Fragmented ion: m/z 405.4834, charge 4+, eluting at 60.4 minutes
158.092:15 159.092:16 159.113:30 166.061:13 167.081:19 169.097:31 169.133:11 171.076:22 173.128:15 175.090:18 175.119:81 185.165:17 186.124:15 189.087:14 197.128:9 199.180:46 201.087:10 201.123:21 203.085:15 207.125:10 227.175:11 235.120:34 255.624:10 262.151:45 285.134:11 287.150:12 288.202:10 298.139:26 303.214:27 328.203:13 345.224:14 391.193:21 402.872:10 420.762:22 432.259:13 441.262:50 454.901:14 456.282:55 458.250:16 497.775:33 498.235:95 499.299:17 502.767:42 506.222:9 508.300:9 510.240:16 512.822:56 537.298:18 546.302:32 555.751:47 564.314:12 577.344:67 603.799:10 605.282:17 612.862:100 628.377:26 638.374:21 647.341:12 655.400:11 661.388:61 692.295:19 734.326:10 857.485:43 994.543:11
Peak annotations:
175.119 y1
303.214 y2
432.259 y3
628.377 y5
857.485 y8
994.543 y9
497.775 y9 2+
546.302 y10 2+
647.341 y12 2+
227.175 b2
158.092 y1-NH3
537.298 y10-H2O 2+
199.180 a2
Candidate: IIVCVPHGATPVEKR - 0.99
Mods: none
Monoisotopic mass: 1617.9025 Da
Intensity explained: 22%
Backbone bonds with an ion: 9 of 14
Source protein: Cell shape-determining protein MreB (mreB, Q5LWC2)

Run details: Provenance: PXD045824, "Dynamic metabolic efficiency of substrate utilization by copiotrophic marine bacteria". The study's record names Alteromonas macleodii and Ruegeria pomeroyi DSS-3. The sample: strain: DSS-3; material: cells; medium: glucose + acetate. The digestion used trypsin. Measured on Orbitrap Fusion.